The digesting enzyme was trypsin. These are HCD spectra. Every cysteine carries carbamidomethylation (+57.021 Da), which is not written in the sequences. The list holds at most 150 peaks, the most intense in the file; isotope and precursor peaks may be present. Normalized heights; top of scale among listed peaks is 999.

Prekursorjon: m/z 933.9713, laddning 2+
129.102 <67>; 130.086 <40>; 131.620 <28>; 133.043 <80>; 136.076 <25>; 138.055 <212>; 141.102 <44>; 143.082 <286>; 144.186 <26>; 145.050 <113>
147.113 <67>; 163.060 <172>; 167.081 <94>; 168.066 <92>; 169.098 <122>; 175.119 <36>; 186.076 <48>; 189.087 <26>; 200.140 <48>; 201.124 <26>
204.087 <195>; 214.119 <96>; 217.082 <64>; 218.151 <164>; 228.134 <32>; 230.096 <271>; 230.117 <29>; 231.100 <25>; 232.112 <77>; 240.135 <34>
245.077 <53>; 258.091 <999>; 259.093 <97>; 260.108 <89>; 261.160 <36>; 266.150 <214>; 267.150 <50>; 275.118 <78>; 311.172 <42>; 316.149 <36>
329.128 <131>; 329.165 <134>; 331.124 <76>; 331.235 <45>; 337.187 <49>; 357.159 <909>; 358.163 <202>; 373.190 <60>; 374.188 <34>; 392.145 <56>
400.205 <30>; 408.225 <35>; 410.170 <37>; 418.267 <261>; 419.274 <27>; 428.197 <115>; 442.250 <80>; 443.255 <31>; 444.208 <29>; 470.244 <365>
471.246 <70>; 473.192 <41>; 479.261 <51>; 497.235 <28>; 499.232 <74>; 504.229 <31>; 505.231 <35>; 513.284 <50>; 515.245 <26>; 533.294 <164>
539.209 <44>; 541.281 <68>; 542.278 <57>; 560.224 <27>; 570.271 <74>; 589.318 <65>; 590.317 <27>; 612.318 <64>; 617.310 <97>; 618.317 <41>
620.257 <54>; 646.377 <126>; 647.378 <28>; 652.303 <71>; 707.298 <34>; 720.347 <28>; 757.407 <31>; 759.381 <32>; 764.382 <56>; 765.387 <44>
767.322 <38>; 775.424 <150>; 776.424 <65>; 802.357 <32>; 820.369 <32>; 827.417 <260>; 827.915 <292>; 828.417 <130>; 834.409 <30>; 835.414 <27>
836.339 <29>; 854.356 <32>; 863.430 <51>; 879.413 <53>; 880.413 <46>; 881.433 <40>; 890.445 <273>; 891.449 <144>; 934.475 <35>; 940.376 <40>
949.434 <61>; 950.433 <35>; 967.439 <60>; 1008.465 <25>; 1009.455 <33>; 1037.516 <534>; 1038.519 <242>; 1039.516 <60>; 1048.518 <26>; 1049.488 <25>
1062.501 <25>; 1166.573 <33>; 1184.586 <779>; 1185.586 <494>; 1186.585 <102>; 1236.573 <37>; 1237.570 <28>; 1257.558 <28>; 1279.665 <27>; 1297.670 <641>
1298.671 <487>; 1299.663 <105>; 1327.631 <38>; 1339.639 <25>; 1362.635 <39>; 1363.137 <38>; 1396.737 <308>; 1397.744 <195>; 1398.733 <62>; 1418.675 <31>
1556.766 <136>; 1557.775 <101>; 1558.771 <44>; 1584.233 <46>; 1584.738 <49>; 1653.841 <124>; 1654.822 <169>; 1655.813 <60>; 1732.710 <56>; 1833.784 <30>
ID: AAAPCVLFFDELDSIAK - firm
Modified residues: only the fixed ones
Error: +2.5 ppm
Bonds covered: 15 of 16
Precursor neutral mass: 1865.928 Da
Identified fragments:
m/z 129.102: y1-H2O
m/z 130.086: y1-NH3
m/z 133.043: immonium C(cam)
m/z 143.082: b2
m/z 147.113: y1
m/z 200.140: y2-H2O
m/z 201.124: y2-NH3
m/z 214.119: b3
m/z 218.151: y2
m/z 240.135: AAP internal
m/z 311.172: b4
m/z 316.149: LDS internal
m/z 329.128: APC internal
m/z 331.235: y3
m/z 357.159: PCV internal
m/z 358.163: DEL internal
m/z 373.190: CVL internal
m/z 392.145: FDE internal
m/z 410.170: FFD internal
m/z 418.267: y4
m/z 419.274: y4 iso1
m/z 428.197: APCV internal
m/z 470.244: PCVL internal
m/z 471.246: PCVL internal iso1
m/z 473.192: DELD internal
m/z 505.231: FDEL internal
m/z 533.294: y5
m/z 542.278: a6
m/z 570.271: b6
m/z 617.310: PCVLF internal
m/z 618.317: PCVLF internal iso1
m/z 646.377: y6
m/z 647.378: y6 iso1
m/z 757.407: y7-H2O
m/z 764.382: PCVLFF internal
m/z 765.387: PCVLFF internal iso1
m/z 775.424: y7
m/z 776.424: y7 iso1
m/z 827.417: y14++
m/z 827.915: y14++ iso1
m/z 828.417: y14++ iso2
m/z 890.445: y8
m/z 891.449: y8 iso1
m/z 1037.516: y9
m/z 1038.519: y9 iso1
m/z 1039.516: y9 iso2
m/z 1166.573: y10-H2O
m/z 1184.586: y10
m/z 1185.586: y10 iso1
m/z 1186.585: y10 iso2
m/z 1279.665: y11-H2O
m/z 1297.670: y11
m/z 1298.671: y11 iso1
m/z 1299.663: y11 iso2
m/z 1396.737: y12
m/z 1397.744: y12 iso1
m/z 1556.766: y13
m/z 1557.775: y13 iso1
m/z 1558.771: y13 iso2